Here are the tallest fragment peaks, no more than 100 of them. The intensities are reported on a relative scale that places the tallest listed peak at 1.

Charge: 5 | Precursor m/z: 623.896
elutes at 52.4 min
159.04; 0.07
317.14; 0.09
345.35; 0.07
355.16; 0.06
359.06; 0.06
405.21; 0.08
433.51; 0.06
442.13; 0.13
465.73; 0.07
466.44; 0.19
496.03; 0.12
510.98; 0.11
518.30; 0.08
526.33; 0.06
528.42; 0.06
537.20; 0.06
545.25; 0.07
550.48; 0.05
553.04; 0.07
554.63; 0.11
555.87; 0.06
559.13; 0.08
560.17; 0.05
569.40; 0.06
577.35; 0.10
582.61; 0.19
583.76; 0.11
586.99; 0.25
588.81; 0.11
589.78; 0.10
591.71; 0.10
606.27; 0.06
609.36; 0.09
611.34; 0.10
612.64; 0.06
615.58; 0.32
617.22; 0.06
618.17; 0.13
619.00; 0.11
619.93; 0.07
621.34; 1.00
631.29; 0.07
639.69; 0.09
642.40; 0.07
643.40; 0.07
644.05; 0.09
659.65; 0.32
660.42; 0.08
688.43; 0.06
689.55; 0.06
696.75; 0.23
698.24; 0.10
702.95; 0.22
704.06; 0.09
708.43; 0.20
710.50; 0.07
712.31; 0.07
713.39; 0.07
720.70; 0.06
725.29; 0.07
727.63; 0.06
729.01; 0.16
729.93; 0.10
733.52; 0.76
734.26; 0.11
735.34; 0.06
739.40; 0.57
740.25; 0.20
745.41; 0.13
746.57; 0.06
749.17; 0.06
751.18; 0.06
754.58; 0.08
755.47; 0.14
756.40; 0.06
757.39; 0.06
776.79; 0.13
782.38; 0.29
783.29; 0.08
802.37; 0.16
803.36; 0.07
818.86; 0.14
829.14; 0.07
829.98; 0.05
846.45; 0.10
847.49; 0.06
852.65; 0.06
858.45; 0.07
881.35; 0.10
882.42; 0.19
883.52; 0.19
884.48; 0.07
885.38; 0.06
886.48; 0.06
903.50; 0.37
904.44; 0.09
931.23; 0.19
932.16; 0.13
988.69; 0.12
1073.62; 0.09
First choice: DATKEPLQQEDPQEESHLTGAVEHEAAR (prob. 0.99)
Theoretical neutral mass: 3114.4490 Da; Backbone bonds with an ion: 10 of 27; Protein match: Protein moonraker (KIAA0753, Q2KHM9); Protein positions: 583-610; Stretches of unproven order: D1-E5, Q8-E10, E14-H17, L18-V22, E23-E25, A26-R28
Ion assignments: {"317.14": "y3", "712.31": "y6", "577.35": "y11(2+)", "818.86": "y15(2+)", "588.81": "y16(3+)", "931.23": "y17(2+)", "621.34": "y17(3+)", "988.69": "y18(2+)", "659.65": "y18(3+)", "545.25": "b5", "642.40": "b6", "755.47": "b7", "802.37": "b22(3+)", "882.42": "y8 or y16(2+)", "756.40": "b7 M+1"}

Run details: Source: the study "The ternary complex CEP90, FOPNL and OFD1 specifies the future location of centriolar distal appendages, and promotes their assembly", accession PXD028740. Sample origin: Homo sapiens. Digestion: trypsin. Note that the data were acquired on Orbitrap Fusion with CID fragmentation. The fragment scans are low resolution (about ±0.5 m/z).